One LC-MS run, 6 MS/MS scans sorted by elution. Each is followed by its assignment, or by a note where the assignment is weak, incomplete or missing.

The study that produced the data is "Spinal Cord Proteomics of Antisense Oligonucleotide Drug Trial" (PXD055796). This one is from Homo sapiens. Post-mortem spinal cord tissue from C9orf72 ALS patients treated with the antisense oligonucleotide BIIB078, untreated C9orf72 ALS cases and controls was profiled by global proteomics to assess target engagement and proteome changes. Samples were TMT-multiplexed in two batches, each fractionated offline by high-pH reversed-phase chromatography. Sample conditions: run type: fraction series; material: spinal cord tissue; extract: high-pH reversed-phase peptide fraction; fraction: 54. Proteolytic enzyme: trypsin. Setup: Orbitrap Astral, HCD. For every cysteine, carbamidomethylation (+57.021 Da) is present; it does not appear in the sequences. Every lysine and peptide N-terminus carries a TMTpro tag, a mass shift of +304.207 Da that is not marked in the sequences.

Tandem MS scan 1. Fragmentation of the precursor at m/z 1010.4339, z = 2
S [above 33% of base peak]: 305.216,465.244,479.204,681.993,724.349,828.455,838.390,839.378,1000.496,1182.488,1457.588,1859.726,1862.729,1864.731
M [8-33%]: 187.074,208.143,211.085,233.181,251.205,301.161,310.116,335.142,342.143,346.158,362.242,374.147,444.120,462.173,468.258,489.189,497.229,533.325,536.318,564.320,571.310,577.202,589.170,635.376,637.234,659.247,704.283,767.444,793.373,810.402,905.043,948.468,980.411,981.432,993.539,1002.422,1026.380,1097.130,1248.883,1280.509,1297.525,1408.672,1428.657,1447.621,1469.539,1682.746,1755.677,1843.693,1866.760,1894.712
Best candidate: CVCNPGFTGEDCGSR - probable
Matched peaks: y3-H2O at 301.161, cleaved tag at 305.216, int VCN at 374.147, y4-NH3 at 462.173, b1 at 465.244, y4 at 479.204, a2 at 536.318, b2 at 564.320, y5-NH3 at 577.202, b3 at 724.349, b4 at 838.390, y11 at 1182.488

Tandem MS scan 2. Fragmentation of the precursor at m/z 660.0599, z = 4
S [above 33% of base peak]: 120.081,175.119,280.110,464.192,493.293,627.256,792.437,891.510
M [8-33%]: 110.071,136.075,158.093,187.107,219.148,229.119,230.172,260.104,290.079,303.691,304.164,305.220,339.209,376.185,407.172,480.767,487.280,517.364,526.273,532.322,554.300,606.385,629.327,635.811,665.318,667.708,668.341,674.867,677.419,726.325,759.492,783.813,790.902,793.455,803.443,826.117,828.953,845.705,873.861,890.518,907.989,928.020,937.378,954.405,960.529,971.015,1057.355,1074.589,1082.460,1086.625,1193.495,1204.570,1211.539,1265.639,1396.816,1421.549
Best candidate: TSLADVCFVEEQNNVYCER - confident
Matched peaks: imm(F) at 120.081, imm(Y) at 136.075, y1-NH3 at 158.093, y1 at 175.119, int VE at 229.119, int VC at 260.104, int CE at 290.079, y2 at 304.164, int FVE at 376.185, int VCF at 407.172, y3 at 464.192, b2 at 493.293, b3 at 606.385, y4 at 627.256, b4 at 677.419, y5 at 726.325, b5 at 792.437, y13^2 at 873.861, b6 at 891.510, y7-NH3 at 937.378, y7 at 954.405, y8 at 1082.460, y9-H2O at 1193.495

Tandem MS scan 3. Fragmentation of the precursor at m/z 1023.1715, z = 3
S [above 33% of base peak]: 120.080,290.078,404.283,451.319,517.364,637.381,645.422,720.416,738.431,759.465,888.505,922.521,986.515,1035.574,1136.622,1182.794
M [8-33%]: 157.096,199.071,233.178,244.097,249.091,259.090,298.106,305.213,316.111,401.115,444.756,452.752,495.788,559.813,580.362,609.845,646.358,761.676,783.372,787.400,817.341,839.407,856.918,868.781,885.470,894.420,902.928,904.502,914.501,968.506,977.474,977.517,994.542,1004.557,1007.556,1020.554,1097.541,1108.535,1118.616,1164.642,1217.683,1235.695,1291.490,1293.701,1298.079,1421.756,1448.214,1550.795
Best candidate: VIQNEFTVGEECELETM[+15.9949]TGEK - confident
Matched peaks: imm(F) at 120.080, int VG at 157.096, int TM[+15.9949] at 249.091, int EE at 259.090, int EC at 290.078, cleaved tag at 305.213, int GEE at 316.111, b1 at 404.283, y1 at 451.319, b2 at 517.364, y2 at 580.362, y3 at 637.381, b3 at 645.422, y4-H2O at 720.416, y4 at 738.431, b4 at 759.465, y5 at 885.470, b5 at 888.505, y6-H2O at 968.506, y6 at 986.515, b6 at 1035.574, y7-H2O at 1097.541, b7-H2O at 1118.616, b7 at 1136.622, y8-CH4SO at 1164.642, b8-H2O at 1217.683, b8 at 1235.695, b10 at 1421.756, b11 at 1550.795

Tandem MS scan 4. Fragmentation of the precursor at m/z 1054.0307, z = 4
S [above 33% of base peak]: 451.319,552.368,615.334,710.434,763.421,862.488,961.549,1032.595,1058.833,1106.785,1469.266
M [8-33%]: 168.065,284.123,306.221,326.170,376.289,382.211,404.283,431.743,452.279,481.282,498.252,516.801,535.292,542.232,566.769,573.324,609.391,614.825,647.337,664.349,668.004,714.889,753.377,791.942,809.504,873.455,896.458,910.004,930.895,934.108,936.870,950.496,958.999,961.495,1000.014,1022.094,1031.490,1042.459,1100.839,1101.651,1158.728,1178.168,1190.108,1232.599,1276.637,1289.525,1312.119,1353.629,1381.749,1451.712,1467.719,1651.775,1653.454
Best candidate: VTEEVVANM[+15.9949]PEGLTPDLVQEACESELNEVTGTK - probable
Matched peaks: int PEG at 284.123, int PDL at 326.170, a1 at 376.289, b1 at 404.283, y1 at 451.319, int PEGLT at 498.252, y2 at 552.368, y3 at 609.391, y4 at 710.434, b4 at 763.421, y5 at 809.504, b5 at 862.488, b6 at 961.549, b7 at 1032.595, b9-NH3 at 1276.637, y10 at 1381.749, y24-H2O^2 at 1451.712

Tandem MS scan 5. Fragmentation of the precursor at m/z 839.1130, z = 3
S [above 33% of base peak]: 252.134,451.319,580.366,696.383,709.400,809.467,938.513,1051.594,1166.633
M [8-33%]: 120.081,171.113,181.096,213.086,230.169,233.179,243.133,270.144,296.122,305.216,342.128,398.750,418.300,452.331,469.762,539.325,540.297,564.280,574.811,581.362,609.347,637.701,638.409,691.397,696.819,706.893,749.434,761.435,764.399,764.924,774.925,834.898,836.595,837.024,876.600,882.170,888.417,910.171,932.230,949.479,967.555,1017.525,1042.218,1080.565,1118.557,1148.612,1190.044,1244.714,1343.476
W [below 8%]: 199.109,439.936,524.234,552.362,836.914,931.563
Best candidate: LYDLELDPTALEEEEK - confident
Matched peaks: int PT-CO at 171.113, int PT-H2O at 181.096, int PT at 199.109, int DP at 213.086, int LE at 243.133, int PTA-H2O at 252.134, int PTA at 270.144, cleaved tag at 305.216, b1 at 418.300, y1 at 451.319, y2 at 580.366, b2 at 581.362, y3-H2O at 691.397, b3 at 696.383, y3 at 709.400, b4 at 809.467, b5 at 938.513, y5-H2O at 949.479, b6 at 1051.594, y6 at 1080.565, b7-H2O at 1148.612, b7 at 1166.633

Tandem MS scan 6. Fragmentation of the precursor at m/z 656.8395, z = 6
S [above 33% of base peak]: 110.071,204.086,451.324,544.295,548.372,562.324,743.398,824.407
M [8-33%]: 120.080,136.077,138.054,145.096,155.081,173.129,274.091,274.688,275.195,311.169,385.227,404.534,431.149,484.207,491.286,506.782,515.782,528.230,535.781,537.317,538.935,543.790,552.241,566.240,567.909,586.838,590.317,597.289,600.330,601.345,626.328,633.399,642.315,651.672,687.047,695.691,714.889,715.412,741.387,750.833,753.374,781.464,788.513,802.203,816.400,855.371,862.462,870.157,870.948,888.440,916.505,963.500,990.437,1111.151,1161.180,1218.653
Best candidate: GEAVDEGEIAENLPEQEILIQSVCETMVPK - possible
Matched peaks: y2^2 at 274.688, y1 at 451.324, int PEQE at 484.207, b2 at 491.286, b3-H2O at 544.295, y2 at 548.372, b3 at 562.324, int PEQEI at 597.289